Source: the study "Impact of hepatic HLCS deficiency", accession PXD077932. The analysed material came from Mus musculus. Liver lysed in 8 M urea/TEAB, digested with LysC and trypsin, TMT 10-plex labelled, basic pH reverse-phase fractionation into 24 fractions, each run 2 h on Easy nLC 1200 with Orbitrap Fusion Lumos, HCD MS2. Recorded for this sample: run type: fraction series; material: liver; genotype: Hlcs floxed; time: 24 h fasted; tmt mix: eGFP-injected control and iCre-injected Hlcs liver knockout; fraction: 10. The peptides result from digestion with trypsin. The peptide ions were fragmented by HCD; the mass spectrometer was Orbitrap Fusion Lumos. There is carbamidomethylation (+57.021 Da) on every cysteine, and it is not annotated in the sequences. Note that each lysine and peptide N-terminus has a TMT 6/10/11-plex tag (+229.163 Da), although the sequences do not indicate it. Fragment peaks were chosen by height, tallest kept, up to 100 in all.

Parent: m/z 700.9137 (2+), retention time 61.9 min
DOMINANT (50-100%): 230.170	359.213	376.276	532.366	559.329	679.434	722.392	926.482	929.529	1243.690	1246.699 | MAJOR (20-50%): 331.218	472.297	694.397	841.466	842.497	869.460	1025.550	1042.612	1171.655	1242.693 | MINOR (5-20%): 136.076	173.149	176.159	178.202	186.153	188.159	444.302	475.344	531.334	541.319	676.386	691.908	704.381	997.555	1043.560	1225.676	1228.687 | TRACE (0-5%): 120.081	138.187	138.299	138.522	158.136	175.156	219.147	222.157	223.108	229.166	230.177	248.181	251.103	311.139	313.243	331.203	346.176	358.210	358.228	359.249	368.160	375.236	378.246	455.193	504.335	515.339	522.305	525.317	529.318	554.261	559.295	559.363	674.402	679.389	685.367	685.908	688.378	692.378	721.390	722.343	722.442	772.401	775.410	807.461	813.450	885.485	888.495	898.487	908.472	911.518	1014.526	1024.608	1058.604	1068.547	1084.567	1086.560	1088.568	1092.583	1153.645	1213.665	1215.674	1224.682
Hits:
  EISYFGVK - 50%
  ELSYFGVK - 50%
These differ only by I and L, which have the same mass.
Neutral mass: 1399.813 Da
Peaks accounted for (top candidate): Imm-F = 120.081 | Imm-Y = 136.076 | int(SY-28) = 223.108 | cleaved tag = 230.170 | int(SY) = 251.103 | int(YF) = 311.139 | a1 = 331.218 | b1 = 359.213 | y1-17 = 359.249 | int(YFG) = 368.160 | y1 = 376.276 | a2 = 444.302 | int(SYFG) = 455.193 | b2 = 472.297 | y2 = 475.344 | y3-17 = 515.339 | a3 = 531.334 | y3 = 532.366 | b3-18 = 541.319 | b3 = 559.329 | y4 = 679.434 | p-18^2 = 691.908 | a4 = 694.397 | b4-18 = 704.381 | b4 = 722.392 | a5 = 841.466 | y5 = 842.497 | b5 = 869.460 | a6 = 898.487 | b6-18 = 908.472 | y6-18 = 911.518 | b6 = 926.482 | y6 = 929.529 | a7 = 997.555 | y7-18 = 1024.608 | b7 = 1025.550 | y7 = 1042.612